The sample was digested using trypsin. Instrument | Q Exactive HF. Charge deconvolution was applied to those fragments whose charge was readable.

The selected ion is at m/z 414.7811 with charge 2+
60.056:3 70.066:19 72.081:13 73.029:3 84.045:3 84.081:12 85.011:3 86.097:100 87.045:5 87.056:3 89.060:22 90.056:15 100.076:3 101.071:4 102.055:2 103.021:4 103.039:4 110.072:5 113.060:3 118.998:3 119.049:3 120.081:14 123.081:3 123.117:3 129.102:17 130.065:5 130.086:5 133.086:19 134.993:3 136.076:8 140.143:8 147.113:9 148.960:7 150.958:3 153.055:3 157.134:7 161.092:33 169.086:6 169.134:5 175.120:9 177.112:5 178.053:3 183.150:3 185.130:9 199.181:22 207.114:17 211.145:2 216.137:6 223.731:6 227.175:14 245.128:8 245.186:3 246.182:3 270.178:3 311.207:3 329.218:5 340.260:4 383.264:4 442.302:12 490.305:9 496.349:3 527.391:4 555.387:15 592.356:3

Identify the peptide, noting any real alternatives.
SKLIIIAA, 98%

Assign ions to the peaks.
90.06 [y1] | 161.09 [y2] | 216.14 [b2] | 329.22 [b3] | 442.30 [b4] | 555.39 [b5] | 311.21 [b3-H2O] | 527.39 [a5] | 340.26 [LII internal] | 84.08 [imm(K-NH3)] | 86.10 [imm(L/I)]

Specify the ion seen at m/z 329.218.
The m/z 329.218 peak is b3, meaning the first 3 residues (SKL), charge 1+.

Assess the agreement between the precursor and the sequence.
Error -0.5 ppm vs. calculated m/z 414.7813.

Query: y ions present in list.
y1 and y2.

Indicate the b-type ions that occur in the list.
b2, b3, b4 and b5.